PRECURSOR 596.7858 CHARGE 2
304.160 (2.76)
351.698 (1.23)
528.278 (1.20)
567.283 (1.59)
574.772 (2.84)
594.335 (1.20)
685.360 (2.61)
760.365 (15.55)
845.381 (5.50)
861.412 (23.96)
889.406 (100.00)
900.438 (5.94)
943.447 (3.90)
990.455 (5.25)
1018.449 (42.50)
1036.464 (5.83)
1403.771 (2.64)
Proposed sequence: TMEELREER
Posterior probability: 0.98
Mods: none | Monoisotopic mass: 1191.5554 Da | Mass error: +1.4 ppm | Matched intensity: 89% | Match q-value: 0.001 | Source protein: Trigger factor (tig, Q180E9) | Location: 340-348 | Taxon: Clostridioides difficile | Observed mass: 1191.557 Da
Ion assignments: 304.160 is y2 | 351.698 is y5^2 | 528.278 is internal EELR | 685.360 is y5-NH3 | 760.365 is b6 | 861.412 is a7 | 889.406 is b7 | 943.447 is y7-NH3 | 990.455 is a8 | 1018.449 is b8

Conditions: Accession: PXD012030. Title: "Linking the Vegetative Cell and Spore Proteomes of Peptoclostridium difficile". The specimen is from Clostridioides difficile 630. Sample details: strain: 630; method: 15N metabolic labelling; ZIC-HILIC fractionation; nanoLC FT-ICR MS/MS. The peptides come from proteins digested with trypsin.